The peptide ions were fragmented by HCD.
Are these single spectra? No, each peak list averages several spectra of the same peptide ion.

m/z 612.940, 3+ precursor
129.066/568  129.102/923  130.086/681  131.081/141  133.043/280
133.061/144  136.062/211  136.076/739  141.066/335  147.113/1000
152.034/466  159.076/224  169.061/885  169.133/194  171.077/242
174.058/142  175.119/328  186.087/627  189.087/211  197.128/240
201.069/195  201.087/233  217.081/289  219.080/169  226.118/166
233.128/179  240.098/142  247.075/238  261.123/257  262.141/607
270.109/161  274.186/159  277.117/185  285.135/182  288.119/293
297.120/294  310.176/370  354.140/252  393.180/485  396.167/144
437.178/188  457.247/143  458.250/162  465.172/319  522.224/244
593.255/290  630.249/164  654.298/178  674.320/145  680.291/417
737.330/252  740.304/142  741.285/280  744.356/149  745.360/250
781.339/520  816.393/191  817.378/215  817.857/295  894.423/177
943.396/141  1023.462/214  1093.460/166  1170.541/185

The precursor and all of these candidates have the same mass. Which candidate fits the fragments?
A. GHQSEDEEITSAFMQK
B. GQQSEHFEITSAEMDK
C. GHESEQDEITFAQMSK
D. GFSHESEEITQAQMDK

B
For the b and y ions, the match counts are 2 for A, 13 for B, 1 for C and 4 for D.

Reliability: 99%
Annotation: y1-H2O at 129.102; y1-NH3 at 130.086; internal SA-CO at 131.081; internal SA-H2O at 141.066; y1 at 147.113; internal SA at 159.076; b2-NH3 at 169.061; internal TS-H2O at 171.077; b2 at 186.087; internal TS at 189.087; internal AE at 201.087; internal SE at 217.081; internal MD-CO at 219.080; internal MD at 247.075; y2 at 262.141; internal SAE-H2O at 270.109; internal FE at 277.117; internal HF at 285.135; internal SAE at 288.119; b3-NH3 at 297.120; internal SEH at 354.140; y3 at 393.180; y4 at 522.224; y5 at 593.255; y11++ at 654.298; y6 at 680.291; y7 at 781.339; y14-NH3++ at 817.857; y8 at 894.423; b8 at 943.396; y9 at 1023.462; y10 at 1170.541